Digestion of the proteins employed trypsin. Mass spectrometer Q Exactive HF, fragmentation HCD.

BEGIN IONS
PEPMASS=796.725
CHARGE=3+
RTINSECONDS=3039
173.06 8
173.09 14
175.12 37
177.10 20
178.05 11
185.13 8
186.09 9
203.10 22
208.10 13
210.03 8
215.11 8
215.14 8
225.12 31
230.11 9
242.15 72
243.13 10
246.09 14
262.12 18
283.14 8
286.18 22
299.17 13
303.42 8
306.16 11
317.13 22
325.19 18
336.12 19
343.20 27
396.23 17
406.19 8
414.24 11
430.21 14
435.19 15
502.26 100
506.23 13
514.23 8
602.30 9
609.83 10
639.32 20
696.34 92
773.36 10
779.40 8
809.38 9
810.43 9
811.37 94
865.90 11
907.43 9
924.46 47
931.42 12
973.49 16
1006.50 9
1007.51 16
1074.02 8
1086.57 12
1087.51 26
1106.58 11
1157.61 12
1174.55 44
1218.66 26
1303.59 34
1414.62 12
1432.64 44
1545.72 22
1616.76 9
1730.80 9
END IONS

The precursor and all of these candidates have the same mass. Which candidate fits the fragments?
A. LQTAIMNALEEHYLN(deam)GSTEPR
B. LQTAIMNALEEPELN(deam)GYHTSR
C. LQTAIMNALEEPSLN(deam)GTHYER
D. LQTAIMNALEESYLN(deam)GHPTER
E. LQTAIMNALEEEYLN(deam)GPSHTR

The answer is D, LQTAIMNALEESYLN(deam)GHPTER. Match counts for b and y ions: 15 for A, 14 for B, 14 for C, 21 for D and 14 for E.

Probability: 0.99
Explained peaks: int(N(deam)G) = 173.06 | int(TA) = 173.09 | y(1) = 175.12 | int(AI) = 185.13 | int(NA) = 186.09 | int(LE-CO) = 215.14 | b(2)-NH3 = 225.12 | int(QT) = 230.11 | b(2) = 242.15 | int(LE) = 243.13 | int(MN) = 246.09 | int(TAI) = 286.18 | int(NAL) = 299.17 | int(MNA) = 317.13 | b(3)-H2O = 325.19 | b(3) = 343.20 | b(4)-H2O = 396.23 | y(7)^2 = 406.19 | b(4) = 414.24 | int(AIMN) = 430.21 | y(4) = 502.26 | y(5) = 639.32 | y(6) = 696.34 | y(13)^2 = 773.36 | y(7) = 811.37 | y(15)^2 = 865.90 | y(8)-NH3 = 907.43 | y(8) = 924.46 | y(16)^2 = 931.42 | y(19)^2 = 1074.02 | y(9) = 1087.51 | y(10) = 1174.55 | y(11) = 1303.59 | y(12)-H2O = 1414.62 | y(12) = 1432.64 | y(13) = 1545.72 | y(14) = 1616.76 | y(15) = 1730.80